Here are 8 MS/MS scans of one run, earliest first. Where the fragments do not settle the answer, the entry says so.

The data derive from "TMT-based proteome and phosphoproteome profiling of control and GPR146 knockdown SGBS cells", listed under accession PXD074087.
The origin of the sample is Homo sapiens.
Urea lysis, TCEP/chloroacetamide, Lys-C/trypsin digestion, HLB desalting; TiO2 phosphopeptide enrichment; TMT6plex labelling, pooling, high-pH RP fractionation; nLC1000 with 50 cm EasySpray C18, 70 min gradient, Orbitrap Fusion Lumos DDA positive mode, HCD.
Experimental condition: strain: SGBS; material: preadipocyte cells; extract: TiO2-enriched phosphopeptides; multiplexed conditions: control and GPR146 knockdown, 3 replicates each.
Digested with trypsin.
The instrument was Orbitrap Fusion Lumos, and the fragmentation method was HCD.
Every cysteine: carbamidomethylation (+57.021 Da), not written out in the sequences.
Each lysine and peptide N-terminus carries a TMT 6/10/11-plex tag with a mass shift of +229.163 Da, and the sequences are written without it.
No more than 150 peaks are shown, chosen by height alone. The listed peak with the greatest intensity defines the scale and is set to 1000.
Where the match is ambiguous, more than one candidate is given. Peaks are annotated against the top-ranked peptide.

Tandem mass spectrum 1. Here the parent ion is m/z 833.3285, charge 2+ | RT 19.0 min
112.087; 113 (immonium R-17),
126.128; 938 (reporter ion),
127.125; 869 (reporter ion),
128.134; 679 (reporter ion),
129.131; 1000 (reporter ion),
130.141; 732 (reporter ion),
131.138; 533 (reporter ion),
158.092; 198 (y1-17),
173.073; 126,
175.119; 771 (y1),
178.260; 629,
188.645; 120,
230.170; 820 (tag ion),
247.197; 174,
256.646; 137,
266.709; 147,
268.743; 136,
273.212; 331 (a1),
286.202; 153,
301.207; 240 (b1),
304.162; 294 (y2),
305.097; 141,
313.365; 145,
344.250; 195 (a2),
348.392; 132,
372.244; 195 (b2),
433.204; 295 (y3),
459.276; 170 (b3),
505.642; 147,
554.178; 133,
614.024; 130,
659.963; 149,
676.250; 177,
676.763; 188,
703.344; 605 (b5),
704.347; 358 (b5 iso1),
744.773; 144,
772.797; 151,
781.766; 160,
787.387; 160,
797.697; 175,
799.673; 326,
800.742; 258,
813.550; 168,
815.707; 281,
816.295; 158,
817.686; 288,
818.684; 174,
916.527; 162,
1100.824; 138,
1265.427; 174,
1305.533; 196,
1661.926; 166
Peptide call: AASEDM[Oxidation]T[Phospho]SDEER
Conf.: 55%
Alternatives: AASEDM[Oxidation]TS[Phospho]DEER - 40%
The site of the modification is ambiguous.

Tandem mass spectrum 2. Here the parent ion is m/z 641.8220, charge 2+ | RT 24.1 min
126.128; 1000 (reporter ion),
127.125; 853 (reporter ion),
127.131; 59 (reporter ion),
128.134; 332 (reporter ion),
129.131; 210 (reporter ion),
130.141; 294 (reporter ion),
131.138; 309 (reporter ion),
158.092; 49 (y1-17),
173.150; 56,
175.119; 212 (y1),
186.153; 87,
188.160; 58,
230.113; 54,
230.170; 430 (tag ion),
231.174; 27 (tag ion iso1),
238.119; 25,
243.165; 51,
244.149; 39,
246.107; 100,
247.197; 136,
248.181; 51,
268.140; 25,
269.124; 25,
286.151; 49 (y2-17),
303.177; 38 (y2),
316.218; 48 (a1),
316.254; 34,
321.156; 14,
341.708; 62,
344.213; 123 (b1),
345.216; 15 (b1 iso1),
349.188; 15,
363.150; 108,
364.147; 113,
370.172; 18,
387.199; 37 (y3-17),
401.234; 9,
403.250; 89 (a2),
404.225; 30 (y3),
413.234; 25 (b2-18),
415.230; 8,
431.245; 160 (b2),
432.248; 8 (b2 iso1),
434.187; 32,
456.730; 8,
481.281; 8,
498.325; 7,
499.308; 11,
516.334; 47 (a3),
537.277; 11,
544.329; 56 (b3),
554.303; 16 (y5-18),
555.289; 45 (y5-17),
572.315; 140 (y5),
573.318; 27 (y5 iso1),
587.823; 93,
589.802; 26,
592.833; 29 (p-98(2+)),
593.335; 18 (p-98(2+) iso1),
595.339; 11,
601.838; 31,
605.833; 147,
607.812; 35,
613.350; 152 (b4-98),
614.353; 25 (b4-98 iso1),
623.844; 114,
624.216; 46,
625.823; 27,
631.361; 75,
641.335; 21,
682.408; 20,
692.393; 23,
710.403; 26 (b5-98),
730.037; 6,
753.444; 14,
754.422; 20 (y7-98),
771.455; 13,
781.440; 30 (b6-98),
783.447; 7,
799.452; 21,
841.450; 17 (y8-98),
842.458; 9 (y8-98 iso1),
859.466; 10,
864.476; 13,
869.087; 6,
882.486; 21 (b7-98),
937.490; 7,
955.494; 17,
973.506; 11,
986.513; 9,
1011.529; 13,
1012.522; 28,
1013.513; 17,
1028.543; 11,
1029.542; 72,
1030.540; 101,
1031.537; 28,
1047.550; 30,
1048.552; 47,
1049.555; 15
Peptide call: NSLS[Phospho]PATQR
Conf.: 99%
Alternatives: none found

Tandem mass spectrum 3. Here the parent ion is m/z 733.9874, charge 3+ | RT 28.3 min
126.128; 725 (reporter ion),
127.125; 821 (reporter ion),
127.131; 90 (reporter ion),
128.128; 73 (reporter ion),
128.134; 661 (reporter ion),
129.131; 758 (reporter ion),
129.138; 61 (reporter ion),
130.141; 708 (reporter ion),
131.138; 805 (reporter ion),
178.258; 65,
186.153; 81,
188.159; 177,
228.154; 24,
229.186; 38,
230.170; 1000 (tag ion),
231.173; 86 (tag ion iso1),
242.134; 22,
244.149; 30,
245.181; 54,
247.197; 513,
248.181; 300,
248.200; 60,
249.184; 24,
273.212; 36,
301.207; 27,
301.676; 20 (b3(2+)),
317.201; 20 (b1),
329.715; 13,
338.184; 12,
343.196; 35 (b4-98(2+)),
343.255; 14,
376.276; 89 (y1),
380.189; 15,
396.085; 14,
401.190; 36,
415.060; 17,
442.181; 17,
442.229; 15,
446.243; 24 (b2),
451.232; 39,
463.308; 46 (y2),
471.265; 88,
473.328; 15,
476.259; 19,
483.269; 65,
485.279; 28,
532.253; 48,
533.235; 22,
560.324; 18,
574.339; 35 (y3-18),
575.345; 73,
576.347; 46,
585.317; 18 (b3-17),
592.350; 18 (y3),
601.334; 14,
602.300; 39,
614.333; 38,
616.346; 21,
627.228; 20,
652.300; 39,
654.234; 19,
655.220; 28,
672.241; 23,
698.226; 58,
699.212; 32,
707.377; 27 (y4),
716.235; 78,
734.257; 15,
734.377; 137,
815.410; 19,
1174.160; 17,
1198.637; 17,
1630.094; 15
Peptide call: SERT[Phospho]ES[Phospho]LEGDDESK
Conf.: 90%
Alternatives: none found

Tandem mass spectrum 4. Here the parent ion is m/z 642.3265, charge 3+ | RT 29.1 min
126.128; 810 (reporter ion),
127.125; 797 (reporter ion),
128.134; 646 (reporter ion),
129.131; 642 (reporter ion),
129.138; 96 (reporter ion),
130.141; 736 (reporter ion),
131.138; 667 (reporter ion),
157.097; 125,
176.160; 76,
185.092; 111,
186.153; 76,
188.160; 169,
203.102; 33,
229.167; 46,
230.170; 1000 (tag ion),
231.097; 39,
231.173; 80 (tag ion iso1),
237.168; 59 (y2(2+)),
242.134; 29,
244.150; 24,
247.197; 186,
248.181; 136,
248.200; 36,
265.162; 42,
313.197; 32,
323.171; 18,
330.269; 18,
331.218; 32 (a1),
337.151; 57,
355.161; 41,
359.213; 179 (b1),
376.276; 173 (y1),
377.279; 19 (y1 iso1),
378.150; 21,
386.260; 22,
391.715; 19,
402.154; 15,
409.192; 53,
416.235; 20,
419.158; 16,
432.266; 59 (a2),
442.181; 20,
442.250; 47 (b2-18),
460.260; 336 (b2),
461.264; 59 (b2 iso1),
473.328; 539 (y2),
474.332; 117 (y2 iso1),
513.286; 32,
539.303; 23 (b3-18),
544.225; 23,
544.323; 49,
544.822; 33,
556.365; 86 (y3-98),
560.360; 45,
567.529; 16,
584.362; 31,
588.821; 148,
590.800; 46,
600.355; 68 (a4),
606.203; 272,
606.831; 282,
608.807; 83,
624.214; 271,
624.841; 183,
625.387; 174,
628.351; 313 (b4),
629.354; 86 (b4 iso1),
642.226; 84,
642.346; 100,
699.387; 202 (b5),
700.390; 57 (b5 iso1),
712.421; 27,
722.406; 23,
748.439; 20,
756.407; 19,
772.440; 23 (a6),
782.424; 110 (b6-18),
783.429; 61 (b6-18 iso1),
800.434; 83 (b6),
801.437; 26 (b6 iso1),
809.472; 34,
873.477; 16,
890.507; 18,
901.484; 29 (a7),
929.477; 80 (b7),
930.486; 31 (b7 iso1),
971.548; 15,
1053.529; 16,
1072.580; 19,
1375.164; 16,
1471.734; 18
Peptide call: ETPAATEAPSST[Phospho]PK
Conf.: 80%
Alternatives: ETPAATEAPSS[Phospho]TPK - 10%; ETPAATEAPS[Phospho]STPK - 10%
The site of the modification is ambiguous.

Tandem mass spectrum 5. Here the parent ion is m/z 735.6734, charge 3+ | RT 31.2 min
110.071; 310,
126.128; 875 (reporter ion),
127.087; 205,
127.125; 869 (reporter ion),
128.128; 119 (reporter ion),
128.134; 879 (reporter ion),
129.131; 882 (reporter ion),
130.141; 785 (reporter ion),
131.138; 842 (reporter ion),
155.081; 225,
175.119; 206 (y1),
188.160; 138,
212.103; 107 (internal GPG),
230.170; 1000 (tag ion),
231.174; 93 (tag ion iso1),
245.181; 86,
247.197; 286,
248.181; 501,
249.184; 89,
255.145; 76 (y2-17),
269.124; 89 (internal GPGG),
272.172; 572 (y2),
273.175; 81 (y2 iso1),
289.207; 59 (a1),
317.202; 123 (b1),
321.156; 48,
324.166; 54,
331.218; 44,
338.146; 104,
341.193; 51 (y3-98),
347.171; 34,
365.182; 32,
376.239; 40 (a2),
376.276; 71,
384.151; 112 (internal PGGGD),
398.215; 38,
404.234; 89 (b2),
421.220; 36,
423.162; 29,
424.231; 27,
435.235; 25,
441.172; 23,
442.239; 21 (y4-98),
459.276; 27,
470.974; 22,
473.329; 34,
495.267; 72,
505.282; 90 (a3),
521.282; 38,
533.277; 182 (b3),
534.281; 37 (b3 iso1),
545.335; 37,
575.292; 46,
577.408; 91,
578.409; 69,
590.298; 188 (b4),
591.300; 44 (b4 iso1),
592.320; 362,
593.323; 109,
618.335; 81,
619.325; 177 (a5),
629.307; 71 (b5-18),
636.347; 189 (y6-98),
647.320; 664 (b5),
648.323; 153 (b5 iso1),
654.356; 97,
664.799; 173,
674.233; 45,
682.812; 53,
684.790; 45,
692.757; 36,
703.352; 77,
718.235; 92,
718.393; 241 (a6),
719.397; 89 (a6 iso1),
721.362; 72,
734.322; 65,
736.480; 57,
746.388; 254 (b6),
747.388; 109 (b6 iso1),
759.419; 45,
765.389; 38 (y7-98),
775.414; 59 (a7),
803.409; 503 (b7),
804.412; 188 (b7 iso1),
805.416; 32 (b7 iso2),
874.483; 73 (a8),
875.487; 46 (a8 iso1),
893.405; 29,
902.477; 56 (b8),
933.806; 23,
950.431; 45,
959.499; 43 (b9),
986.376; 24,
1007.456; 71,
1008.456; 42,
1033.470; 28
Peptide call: SSEGGVGVGPGGGDEPPTS[Phospho]PR
Conf.: 98%
Alternatives: none found

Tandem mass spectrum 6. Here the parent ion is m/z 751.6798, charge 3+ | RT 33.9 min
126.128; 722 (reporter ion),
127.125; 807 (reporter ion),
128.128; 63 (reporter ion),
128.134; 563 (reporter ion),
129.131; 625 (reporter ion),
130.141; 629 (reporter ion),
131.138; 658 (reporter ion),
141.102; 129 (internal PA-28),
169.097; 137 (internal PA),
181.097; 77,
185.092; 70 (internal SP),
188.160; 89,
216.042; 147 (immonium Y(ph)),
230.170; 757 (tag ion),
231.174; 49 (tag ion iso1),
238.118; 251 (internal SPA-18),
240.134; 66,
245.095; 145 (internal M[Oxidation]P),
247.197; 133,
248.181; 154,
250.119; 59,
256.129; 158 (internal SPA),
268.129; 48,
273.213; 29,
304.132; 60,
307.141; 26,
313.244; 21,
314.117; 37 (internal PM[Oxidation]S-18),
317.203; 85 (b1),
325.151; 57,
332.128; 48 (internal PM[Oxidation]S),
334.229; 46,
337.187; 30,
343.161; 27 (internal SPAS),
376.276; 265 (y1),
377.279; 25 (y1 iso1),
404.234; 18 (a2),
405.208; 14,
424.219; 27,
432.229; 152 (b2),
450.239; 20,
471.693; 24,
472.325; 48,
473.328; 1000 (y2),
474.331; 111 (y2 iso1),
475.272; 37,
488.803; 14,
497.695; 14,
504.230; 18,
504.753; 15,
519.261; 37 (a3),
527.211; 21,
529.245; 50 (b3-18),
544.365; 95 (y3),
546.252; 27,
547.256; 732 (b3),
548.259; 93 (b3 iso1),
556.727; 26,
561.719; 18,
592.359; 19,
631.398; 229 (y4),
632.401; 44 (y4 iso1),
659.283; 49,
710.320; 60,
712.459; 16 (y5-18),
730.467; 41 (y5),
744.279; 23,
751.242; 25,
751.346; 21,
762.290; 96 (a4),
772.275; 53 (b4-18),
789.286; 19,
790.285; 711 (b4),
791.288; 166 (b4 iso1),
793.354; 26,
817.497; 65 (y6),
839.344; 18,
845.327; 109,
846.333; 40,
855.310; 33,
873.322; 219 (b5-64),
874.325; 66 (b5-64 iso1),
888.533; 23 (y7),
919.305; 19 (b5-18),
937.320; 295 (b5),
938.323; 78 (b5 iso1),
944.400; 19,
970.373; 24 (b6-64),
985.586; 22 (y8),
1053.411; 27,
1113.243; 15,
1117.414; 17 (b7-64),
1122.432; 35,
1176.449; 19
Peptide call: SDDY[Phospho]M[Oxidation]PM[Oxidation]SPASVSAPK
Conf.: 85%
Alternatives: SDDYM[Oxidation]PM[Oxidation]S[Phospho]PASVSAPK - 15%
The site of the modification is ambiguous.

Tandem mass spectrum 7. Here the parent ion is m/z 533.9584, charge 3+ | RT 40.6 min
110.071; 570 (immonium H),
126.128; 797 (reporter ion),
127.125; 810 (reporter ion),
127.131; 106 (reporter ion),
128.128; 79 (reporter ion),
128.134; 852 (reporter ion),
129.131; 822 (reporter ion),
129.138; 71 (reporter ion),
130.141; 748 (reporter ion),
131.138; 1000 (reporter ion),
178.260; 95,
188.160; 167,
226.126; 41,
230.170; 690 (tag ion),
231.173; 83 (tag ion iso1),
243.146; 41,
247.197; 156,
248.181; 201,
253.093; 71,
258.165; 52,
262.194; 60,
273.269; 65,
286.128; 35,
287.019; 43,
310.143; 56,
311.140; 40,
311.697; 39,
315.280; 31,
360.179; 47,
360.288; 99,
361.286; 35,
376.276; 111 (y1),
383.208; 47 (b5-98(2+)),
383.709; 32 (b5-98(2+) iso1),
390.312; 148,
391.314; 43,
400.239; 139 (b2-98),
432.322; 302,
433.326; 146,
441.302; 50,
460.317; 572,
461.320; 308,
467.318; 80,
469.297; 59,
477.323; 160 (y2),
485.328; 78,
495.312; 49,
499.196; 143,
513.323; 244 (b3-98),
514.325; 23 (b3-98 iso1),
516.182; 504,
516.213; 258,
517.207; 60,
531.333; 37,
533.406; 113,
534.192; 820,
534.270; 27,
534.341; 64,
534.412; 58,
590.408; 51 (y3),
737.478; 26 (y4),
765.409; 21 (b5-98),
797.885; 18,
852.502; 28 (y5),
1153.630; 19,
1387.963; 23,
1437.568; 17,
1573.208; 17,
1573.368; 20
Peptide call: TS[Phospho]IHDFLTK
Conf.: 65%
Alternatives: T[Phospho]SIHDFLTK - 35%
The site of the modification is ambiguous.

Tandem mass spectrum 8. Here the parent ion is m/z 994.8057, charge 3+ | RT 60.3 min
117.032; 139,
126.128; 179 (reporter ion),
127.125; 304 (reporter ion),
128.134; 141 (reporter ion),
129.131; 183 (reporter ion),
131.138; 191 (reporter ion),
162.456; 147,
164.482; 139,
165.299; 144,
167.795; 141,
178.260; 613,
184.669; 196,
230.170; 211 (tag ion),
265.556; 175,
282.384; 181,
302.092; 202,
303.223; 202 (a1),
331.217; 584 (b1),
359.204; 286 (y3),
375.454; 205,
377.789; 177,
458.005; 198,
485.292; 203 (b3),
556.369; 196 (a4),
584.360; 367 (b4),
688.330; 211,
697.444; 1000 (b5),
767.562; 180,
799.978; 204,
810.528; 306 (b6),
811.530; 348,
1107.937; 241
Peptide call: TPGVLLPGAGGAAGFGM[Oxidation]TS[Phospho]PPPPTS[Phospho]PSR
Conf.: 35%
Alternatives: TPGVLLPGAGGAAGFGM[Oxidation]TSPPPPT[Phospho]S[Phospho]PSR - 10%; TPGVLLPGAGGAAGFGM[Oxidation]T[Phospho]SPPPPTS[Phospho]PSR - 5%
The site of the modification is ambiguous.